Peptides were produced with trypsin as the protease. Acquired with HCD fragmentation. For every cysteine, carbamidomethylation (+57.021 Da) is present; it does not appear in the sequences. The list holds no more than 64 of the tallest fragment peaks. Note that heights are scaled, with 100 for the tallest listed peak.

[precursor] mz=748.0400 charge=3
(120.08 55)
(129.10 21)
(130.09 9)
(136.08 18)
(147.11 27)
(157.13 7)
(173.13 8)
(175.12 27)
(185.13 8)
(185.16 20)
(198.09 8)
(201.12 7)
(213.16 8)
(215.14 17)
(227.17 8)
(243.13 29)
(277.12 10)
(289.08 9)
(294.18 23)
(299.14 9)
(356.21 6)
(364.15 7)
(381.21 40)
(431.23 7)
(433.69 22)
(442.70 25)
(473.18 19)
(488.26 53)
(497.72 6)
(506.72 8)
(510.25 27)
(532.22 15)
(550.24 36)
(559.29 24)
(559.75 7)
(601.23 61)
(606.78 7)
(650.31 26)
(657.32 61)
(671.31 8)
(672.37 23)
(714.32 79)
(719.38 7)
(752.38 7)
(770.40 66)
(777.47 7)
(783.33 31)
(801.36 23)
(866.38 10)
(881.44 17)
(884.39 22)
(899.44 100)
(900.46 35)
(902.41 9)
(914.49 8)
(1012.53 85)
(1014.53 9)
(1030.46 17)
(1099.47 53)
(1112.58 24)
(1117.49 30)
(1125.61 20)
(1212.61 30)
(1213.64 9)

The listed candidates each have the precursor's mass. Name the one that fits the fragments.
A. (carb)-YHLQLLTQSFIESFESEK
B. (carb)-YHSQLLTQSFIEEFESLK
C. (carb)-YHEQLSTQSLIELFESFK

C = (carb)-YHEQLSTQSLIELFESFK.

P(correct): 99%
Fragment annotation: 120.08 F immonium, 129.10 y1-H2O, 130.09 y1-NH3, 136.08 Y immonium, 147.11 y1, 173.13 internal-LS-CO, 201.12 internal-LS, 215.14 internal-IE-CO, 227.17 internal-LI, 243.13 internal-IE, 277.12 internal-FE, 294.18 y2, 356.21 internal-LIE, 364.15 internal-FES, 381.21 y3, 442.70 b7-H2O^2, 473.18 b3, 506.72 b8-H2O^2, 510.25 y4, 550.24 b9-H2O^2, 601.23 b4, 606.78 b10-H2O^2, 657.32 y5, 714.32 b5, 770.40 y6, 783.33 b6-H2O, 801.36 b6, 881.44 y7-H2O, 884.39 b7-H2O, 899.44 y7, 902.41 b7, 1012.53 y8, 1030.46 b8, 1099.47 b9-H2O, 1117.49 b9, 1125.61 y9